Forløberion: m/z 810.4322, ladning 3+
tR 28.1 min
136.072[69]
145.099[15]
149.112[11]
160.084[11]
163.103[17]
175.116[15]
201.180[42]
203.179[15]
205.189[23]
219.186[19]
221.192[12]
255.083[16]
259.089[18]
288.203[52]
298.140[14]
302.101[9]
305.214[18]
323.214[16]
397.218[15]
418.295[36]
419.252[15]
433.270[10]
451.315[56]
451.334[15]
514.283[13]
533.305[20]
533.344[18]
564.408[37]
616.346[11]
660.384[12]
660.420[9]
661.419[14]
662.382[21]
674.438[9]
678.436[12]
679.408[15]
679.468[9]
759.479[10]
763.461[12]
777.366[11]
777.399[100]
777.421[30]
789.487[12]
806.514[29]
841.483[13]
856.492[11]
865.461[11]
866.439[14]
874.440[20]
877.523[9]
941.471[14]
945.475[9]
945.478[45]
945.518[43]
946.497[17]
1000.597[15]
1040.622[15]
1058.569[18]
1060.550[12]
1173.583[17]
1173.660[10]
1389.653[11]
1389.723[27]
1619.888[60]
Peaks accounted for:
418.295 → b(1)
451.315 → y(1)
564.408 → y(2)
661.419 → y(3)-NH3
678.436 → y(3)
777.399 → b(4)
789.487 → y(4)-NH3
806.514 → y(4)
874.440 → b(5)
945.478 → b(6)
1040.622 → y(6)
1058.569 → b(7)
1173.583 → b(8)
1389.653 → b(10)
Rank 1: [iTRAQ8plex]-LDEDPALDSEYAQNLK[iTRAQ8plex]
Assignment confidence: very high
Elemental formula: C92[13C]14H169N25[15N]2O37
Monoisotopic mass: 2428.2583 Da
Backbone bonds with an ion: 11 of 15
From protein: Peroxidase (Ahy_B08g093731, A0A444Y6R0)
Residues: 213-228
Taxon: Arachis hypogaea
Residues the ladder does not order: D2-D4, S9-E10, Y11-A12

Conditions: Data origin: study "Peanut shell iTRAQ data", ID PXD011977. Sample organism: Arachis hypogaea. Experimental condition: run type: fraction series; material: shell; extract: high-pH reversed-phase peptide fraction; itraq channels: mixed treatment conditions. Peptides were produced with trypsin as the protease. Instrument used: TripleTOF 5600.